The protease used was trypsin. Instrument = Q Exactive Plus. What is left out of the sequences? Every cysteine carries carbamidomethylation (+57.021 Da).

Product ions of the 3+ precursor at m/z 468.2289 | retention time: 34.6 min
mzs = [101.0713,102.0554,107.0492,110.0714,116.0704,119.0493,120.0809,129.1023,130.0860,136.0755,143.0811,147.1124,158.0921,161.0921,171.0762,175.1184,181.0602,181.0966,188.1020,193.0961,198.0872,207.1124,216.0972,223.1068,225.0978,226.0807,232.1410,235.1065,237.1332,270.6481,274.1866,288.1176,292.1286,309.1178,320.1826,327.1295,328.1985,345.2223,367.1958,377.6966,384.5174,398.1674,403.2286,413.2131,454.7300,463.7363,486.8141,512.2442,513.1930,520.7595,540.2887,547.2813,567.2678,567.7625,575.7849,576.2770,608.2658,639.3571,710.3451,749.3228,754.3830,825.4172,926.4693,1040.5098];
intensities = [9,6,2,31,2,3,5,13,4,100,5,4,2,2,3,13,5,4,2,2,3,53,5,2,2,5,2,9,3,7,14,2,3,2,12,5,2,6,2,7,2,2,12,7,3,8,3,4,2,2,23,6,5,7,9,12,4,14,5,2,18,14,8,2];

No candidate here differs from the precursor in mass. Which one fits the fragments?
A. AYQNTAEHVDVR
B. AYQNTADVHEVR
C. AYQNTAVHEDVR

B = AYQNTADVHEVR. Counting the matched b and y ions gives 11 for A, 16 for B and 11 for C.

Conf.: high, 99%
Peak annotations: y1 at 175.1184; y2 at 274.1866; y3 at 403.2286; y4 at 540.2887; y4++ at 270.6481; y5 at 639.3571; y5++ at 320.1826; y6 at 754.3830; y6++ at 377.6966; y7 at 825.4172; y7++ at 413.2131; y8 at 926.4693; y8++ at 463.7363; y9 at 1040.5098; y9++ at 520.7595; b2 at 235.1065; y1-NH3 at 158.0921; y8-H2O++ at 454.7300; y9-NH3++ at 512.2442; y10-H2O++ at 575.7849; y10-NH3++ at 576.2770; a2 at 207.1124; NT-CO internal at 188.1020; NT-H2O internal at 198.0872; NT internal at 216.0972; VH internal at 237.1332; TAD internal at 288.1176; YQ internal at 292.1286; immonium Q at 101.0713; immonium E at 102.0554; immonium H at 110.0714; immonium Y at 136.0755